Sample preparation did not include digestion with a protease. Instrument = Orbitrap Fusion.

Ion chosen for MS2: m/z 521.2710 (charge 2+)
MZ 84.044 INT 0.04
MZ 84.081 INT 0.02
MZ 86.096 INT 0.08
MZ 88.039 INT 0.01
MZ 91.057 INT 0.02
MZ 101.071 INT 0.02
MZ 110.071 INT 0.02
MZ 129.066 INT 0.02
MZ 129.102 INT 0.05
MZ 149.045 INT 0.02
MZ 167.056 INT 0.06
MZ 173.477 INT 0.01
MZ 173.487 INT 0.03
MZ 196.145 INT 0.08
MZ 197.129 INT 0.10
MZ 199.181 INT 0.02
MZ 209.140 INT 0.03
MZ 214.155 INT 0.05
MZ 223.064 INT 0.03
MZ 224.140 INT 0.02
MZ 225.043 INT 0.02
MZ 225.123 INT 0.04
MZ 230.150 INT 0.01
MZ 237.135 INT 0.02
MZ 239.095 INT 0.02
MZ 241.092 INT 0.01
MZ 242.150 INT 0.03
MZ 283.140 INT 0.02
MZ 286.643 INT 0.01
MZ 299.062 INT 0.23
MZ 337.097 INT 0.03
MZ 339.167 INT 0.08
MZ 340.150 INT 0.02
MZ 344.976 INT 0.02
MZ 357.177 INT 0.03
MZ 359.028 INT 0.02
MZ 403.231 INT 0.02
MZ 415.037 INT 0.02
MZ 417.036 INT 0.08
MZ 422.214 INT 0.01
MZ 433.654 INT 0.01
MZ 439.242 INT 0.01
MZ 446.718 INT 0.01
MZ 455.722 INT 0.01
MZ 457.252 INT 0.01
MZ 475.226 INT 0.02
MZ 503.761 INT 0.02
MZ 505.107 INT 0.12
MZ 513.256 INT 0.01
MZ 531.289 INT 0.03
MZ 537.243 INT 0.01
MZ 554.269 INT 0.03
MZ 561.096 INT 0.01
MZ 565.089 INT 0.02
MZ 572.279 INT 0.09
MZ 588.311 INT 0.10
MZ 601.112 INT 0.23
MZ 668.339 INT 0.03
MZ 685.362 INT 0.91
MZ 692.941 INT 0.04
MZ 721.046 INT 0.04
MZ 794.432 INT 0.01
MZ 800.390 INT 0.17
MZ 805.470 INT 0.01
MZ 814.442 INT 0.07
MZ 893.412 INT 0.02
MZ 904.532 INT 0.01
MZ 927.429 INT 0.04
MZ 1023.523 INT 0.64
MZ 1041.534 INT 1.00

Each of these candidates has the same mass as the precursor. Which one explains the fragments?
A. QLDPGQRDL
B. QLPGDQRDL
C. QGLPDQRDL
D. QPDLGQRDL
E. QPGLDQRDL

A, namely QLDPGQRDL.

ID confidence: firm
Labelled peaks:
| m/z | ion |
|---|---|
| 1041.534 | parent |
| 685.362 | y6 |
| 800.390 | y7 |
| 588.311 | y5 |
| 339.167 | b3-18 |
| 86.096 | immonium L/I |
| 214.155 | a2 |
| 225.123 | b2-17 |
| 84.044 | immonium Q-17 |
| 668.339 | y6-17 |
| 357.177 | b3 |
| 531.289 | y4 |
| 242.150 | b2 |
| 554.269 | PGQRD internal |
| 340.150 | b3-17 |
| 403.231 | y3 |
| 101.071 | a1 |
| 224.140 | b2-18 |
| 893.412 | b8-17 |
| 283.140 | PGQ internal |
| 88.039 | immonium D |
| 455.722 | b8(2+) |
| 446.718 | b8-18(2+) |
| 439.242 | PGQR internal |